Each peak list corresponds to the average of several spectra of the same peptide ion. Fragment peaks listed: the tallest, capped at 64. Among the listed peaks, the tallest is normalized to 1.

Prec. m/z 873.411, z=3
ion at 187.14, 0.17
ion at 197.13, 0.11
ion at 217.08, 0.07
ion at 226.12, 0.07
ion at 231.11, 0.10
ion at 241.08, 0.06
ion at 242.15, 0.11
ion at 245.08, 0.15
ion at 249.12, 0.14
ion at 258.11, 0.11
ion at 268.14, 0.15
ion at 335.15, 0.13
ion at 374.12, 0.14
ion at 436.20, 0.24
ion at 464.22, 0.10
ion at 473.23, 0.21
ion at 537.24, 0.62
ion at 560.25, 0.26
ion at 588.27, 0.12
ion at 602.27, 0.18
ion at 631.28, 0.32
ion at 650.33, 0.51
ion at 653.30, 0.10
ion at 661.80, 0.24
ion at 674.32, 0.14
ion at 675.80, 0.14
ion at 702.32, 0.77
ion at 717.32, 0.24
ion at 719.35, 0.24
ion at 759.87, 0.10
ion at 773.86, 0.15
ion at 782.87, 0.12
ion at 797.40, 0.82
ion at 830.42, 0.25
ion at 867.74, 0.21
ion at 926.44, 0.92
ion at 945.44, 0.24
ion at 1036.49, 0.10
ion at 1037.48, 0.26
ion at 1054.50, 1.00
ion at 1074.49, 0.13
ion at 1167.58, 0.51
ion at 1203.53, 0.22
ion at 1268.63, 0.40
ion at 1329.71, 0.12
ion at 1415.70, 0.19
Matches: {"Q(-17.03)RYEAAKDEEFTLQEFLTTC(+57.02)R": 0.99}
Monoisotopic mass: 2617.2119 Da
Bond coverage: 17 of 20
Peak assignments: y2+ = 335.15 | y3+ = 436.20 | y4+ = 537.24 | y5+ = 650.33 | y6+ = 797.40 | y7+ = 926.44 | y8+ = 1054.50 | y9+ = 1167.58 | y10+ = 1268.63 | y11+ = 1415.70 | b2+ = 268.14 | b4+ = 560.25 | b5+ = 631.28 | b6+ = 702.32 | b7+ = 830.42 | b8+ = 945.44 | b8++ = 473.23 | b9+ = 1074.49 | b10+ = 1203.53 | b10++ = 602.27 | b11++ = 675.80 | b13++ = 782.87 | y8-H2O+ = 1036.49 | y8-NH3+ = 1037.48 | b8-H2O++ = 464.22 | b12-H2O++ = 717.32 | b13-H2O++ = 773.86 | a6+ = 674.32 | int(DE-CO) = 217.08 | int(FT-H2O) = 231.11 | int(LQ) = 242.15 | int(DE) = 245.08 | int(FT) = 249.12 | int(QE) = 258.11 | int(DEE) = 374.12

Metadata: The sample derives from Escherichia coli. Method used for fragmentation: HCD.